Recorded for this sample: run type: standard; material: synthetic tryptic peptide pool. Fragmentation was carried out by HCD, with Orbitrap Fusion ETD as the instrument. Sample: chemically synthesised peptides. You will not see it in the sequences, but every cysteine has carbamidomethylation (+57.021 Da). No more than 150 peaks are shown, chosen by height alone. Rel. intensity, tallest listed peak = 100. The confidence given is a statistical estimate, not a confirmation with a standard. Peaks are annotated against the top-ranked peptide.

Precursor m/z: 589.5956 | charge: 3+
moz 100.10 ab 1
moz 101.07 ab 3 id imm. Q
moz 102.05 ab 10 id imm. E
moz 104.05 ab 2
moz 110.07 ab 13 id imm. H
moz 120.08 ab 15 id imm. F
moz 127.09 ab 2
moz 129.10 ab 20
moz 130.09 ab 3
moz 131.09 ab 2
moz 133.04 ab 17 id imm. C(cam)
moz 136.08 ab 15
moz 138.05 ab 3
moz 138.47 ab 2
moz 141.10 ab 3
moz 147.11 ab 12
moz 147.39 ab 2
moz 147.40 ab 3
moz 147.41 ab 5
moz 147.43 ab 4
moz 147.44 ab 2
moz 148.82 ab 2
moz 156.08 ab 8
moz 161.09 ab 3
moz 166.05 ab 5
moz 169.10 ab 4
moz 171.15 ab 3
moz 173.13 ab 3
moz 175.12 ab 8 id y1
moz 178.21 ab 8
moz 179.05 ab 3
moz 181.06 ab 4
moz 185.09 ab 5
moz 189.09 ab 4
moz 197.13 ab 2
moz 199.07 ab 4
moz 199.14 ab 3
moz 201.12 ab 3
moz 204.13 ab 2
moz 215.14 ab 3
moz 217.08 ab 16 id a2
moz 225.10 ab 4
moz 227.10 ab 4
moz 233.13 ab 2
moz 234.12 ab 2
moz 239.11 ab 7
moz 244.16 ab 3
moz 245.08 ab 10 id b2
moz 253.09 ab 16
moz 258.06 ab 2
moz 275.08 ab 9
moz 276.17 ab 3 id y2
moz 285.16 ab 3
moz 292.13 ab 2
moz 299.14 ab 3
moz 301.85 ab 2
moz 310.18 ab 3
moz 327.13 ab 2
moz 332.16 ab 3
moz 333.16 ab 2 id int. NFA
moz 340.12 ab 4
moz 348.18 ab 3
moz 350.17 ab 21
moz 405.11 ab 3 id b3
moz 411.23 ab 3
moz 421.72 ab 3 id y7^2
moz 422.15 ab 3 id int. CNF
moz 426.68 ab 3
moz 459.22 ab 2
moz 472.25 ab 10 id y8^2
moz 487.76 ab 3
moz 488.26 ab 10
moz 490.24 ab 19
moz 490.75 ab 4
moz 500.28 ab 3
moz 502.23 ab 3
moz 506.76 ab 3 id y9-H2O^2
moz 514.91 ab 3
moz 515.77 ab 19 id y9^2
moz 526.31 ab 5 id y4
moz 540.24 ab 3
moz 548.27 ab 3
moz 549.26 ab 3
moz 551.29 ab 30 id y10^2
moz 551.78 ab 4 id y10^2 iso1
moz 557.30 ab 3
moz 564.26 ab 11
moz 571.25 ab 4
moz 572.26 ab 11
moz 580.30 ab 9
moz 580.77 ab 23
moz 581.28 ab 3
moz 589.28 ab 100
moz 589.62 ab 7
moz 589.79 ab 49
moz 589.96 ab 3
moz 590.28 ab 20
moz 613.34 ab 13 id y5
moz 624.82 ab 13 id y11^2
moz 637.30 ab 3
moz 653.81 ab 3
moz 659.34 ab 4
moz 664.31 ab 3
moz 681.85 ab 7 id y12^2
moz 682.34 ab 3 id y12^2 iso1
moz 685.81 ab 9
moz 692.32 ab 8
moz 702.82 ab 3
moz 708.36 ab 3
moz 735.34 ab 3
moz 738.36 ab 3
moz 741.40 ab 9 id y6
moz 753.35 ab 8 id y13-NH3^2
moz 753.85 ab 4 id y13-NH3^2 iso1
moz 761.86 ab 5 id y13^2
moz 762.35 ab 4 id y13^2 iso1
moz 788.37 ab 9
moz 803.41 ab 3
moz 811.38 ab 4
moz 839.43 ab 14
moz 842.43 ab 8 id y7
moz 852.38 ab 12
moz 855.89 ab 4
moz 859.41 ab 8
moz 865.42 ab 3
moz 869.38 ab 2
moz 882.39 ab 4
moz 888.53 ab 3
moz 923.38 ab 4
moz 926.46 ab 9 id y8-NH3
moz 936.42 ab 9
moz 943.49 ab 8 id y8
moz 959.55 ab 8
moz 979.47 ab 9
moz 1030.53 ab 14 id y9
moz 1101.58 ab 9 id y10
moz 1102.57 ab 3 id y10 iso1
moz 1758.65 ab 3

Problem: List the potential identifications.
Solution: {"DECNFASTTQSHLTR": 0.99}

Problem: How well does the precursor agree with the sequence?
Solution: Expected m/z 589.5969; deviation -2.3 ppm.

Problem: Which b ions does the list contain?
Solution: b2 and b3.

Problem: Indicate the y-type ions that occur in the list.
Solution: y1, y2, y4, y5, y6, y7, y8, y9, y10, y11, y12 and y13.

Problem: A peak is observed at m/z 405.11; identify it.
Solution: The ion b3 gives the peak at m/z 405.11; it corresponds to the first 3 residues (DEC), charge 1+.